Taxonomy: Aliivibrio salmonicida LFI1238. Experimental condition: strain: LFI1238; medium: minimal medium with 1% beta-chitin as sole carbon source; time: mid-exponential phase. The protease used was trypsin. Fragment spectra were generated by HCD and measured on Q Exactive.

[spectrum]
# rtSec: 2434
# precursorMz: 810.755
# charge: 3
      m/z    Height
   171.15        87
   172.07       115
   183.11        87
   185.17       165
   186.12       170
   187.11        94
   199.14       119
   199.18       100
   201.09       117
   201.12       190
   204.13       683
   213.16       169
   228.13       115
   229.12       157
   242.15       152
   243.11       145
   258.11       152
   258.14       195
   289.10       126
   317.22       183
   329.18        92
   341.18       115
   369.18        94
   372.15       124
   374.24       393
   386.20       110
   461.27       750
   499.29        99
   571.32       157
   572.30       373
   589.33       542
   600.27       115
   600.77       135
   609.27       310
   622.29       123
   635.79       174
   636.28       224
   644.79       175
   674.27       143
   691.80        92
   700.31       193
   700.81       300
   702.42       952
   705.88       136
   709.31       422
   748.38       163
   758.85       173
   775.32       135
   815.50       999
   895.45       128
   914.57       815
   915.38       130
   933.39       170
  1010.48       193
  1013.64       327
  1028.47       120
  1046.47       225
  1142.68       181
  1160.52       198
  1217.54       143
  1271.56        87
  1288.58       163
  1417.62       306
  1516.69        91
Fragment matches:
171.15	int(VV-28)
172.07	int(NG)
185.17	int(VL-28)
186.12	y2-18
187.11	y2-17
199.14	int(VV)
201.09	int(AE)
201.12	int(EV-28)
204.13	y2
213.16	int(VL)
228.13	int(LN)
229.12	int(EV)
242.15	int(LQ)
243.11	int(NGA)
258.11	int(GAE)
258.14	int(SGI)
289.10	b3
317.22	y3
329.18	int(TLN)
372.15	int(NGAE)
374.24	y4
386.20	int(GTLN)
461.27	y5
571.32	y6-18
572.30	y6-17
589.33	y6
600.27	b12-18^2
600.77	b12-18^2 13C
609.27	b12^2
635.79	b13-18^2
636.28	b13-17^2
644.79	b13^2
674.27	b6
700.31	b14-18^2
700.81	b14-17^2
702.42	y7
709.31	b14^2
758.85	b15^2
775.32	b7
815.50	y8
914.57	y9
915.38	b9-18
933.39	b9
1013.64	y10
1028.47	b10-18
1046.47	b10
1142.68	y11
1160.52	b11
1217.54	b12
1271.56	b13-17
1288.58	b13
1417.62	b14
1516.69	b15
Putative peptide: AGC[+57.0215]TFHTGTLNGAEVVLLQSGIGK
Est. probability: 99%
Elemental formula: C105H172N30O34S
Monoisotopic mass: 2429.2373 Da
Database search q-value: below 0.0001
Source protein: 5'-methylthioadenosine/S-adenosylhomocysteine nucleosidase (mtnN, B6EKZ7)
Measured neutral mass: 2429.243 Da
Stretches of unproven order: A1-C3, T4-H6, G8-T9, G23-K24